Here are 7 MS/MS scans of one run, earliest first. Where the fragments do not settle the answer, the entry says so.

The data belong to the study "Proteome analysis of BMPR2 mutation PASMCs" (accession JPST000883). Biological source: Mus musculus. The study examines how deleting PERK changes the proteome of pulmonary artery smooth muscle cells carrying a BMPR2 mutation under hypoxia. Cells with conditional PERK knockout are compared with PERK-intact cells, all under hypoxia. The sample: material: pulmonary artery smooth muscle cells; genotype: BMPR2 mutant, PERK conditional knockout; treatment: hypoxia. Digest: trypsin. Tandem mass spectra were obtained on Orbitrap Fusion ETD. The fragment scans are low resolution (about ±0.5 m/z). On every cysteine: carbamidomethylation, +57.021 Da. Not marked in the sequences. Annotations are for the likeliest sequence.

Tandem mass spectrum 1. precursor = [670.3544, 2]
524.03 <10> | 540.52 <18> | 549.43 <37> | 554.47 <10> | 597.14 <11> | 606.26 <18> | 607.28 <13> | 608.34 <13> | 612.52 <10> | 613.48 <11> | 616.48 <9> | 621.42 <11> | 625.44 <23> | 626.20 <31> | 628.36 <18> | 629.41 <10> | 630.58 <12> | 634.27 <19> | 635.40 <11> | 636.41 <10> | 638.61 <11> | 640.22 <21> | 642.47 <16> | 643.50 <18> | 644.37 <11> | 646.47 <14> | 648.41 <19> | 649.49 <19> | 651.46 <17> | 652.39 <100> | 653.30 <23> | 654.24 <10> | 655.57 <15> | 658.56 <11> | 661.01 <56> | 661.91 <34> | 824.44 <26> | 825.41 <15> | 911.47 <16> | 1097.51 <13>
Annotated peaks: precursor-H2O²⁺ 661.01 | y9²⁺ 549.43 | y7 824.44 | y5 628.36 | y8 911.47 | y7+i 825.41 | y9 1097.51 | y5+i 629.41
Possible sequences:
- LEWSPVHKSEK (prob. 99%)
Modified residues: none; Theoretical neutral mass: 1338.6932 Da; Precursor mass error: +0.8 ppm; Matched intensity: 25%; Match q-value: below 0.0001

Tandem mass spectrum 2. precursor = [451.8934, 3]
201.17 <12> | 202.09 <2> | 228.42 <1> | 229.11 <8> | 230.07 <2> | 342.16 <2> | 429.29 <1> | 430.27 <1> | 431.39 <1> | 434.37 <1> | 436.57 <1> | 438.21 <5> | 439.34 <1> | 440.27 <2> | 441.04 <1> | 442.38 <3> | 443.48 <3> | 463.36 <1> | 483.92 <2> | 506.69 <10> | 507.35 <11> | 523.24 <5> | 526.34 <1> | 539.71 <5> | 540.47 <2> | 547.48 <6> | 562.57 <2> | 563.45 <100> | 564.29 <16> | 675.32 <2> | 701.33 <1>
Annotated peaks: b2 201.17 | y4-H2O 438.21 | y4-H2O+i 439.34
Possible sequences:
- ISWPSNVNGSHR (prob. 35%)
- IDIPPYESYEK (prob. 5%)
More than one sequence is compatible with the scan.

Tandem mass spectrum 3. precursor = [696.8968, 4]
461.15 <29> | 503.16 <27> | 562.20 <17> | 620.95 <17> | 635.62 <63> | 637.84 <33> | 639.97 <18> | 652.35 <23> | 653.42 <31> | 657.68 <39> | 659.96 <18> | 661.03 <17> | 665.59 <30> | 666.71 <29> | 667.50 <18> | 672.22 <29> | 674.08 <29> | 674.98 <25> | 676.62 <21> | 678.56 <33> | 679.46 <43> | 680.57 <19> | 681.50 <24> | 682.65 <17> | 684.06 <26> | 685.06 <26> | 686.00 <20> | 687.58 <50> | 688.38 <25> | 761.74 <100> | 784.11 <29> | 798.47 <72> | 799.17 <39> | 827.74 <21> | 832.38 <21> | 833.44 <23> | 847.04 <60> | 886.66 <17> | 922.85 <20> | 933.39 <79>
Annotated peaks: b6 or b20³⁺ 761.74 | y6 687.58 | y6+i 688.38 | y8 886.66
Possible sequences:
- LRLHLKQDPWNLPSSIQALAQSIR (prob. 90%)
Modified residues: none; Theoretical neutral mass: 2783.5559 Da; Precursor mass error: +0.8 ppm; Matched intensity: 15%; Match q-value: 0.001

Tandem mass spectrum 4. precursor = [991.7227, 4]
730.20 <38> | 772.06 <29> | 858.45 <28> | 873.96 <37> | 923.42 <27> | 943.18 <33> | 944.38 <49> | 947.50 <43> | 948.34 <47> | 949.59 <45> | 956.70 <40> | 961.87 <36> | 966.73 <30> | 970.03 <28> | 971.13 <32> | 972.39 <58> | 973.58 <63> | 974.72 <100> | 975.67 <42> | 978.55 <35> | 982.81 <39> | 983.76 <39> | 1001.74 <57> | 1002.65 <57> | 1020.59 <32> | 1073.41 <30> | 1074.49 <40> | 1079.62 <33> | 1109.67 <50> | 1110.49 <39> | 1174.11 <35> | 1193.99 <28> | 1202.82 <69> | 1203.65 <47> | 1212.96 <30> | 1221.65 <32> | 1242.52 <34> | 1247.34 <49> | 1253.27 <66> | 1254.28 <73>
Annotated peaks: y21²⁺ 1202.82 | y22²⁺ 1253.27 | y8 972.39 | y19²⁺ 1109.67 | y20²⁺ 1174.11 | y9 1073.41 | b15-H2O²⁺ 772.06 | y7 858.45
Possible sequences:
- IISANGCKVDNSSLTGESEPQTRSPDFTNENPLETR (prob. 90%)
Modified residues: only the fixed ones; Theoretical neutral mass: 3962.8552 Da; Precursor mass error: +1.6 ppm; Matched intensity: 21%; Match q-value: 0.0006

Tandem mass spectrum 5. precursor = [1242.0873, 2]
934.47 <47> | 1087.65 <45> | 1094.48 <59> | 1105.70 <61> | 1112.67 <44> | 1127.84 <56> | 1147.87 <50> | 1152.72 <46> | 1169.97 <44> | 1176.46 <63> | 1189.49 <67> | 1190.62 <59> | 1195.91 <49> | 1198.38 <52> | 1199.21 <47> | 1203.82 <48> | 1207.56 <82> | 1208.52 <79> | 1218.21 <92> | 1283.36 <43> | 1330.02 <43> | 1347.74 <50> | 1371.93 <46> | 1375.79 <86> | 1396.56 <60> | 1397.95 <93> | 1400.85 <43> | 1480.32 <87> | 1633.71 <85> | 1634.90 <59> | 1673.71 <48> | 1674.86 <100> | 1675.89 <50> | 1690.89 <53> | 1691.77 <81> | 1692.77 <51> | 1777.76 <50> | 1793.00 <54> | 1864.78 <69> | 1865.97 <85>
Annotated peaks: y17+i 1865.97 | y14 1633.71 | y10 1207.56 | y10+i 1208.52 | y17 1864.78 | b11 1189.49 | b11+i 1190.62 | y14+i 1634.90 | y9 1094.48 | y15 1690.89 | y16 1777.76 | y8 934.47
Possible sequences:
- EVQYVSSGPQNSLCGWQAFTPK (prob. 90%)
Modified residues: only the fixed ones; Theoretical neutral mass: 2482.1587 Da; Precursor mass error: +0.5 ppm; Matched intensity: 33%; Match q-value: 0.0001

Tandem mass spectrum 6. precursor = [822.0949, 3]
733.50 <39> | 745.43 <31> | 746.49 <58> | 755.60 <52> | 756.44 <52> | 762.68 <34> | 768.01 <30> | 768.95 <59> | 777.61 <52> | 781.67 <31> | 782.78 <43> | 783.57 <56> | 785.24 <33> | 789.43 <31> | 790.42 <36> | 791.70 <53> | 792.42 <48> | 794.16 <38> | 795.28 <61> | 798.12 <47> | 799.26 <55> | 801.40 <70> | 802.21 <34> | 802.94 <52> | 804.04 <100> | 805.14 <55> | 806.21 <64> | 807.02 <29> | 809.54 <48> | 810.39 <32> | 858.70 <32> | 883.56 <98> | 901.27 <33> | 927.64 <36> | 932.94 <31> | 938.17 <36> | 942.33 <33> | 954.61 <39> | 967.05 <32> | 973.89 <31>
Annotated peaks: no assignments
Possible sequences: none found

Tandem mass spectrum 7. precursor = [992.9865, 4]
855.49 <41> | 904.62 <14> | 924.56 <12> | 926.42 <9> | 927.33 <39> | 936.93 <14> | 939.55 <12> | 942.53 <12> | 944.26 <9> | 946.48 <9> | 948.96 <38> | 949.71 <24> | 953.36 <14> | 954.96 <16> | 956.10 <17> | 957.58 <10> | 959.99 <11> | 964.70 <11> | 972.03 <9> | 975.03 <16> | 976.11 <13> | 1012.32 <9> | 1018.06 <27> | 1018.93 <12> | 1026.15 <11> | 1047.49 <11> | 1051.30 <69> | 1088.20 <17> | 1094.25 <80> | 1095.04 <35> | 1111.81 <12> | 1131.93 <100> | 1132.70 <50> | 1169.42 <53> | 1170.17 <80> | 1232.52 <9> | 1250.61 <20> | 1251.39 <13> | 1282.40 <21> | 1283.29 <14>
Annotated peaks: y28³⁺ 1131.93 | y27³⁺ 1094.25 | y19²⁺ or y29³⁺ 1169.42 | y21³⁺ 855.49 | y21²⁺ 1282.40 | y7 942.53 | y18²⁺ 1111.81 | y7-H2O 924.56 | b9 1047.49
Possible sequences:
- GYGWLLEVEDEDPEDNKPLLEELDIDLKDIYYK (prob. 90%)
Modified residues: none; Theoretical neutral mass: 3967.9143 Da; Precursor mass error: +0.7 ppm; Matched intensity: 34%; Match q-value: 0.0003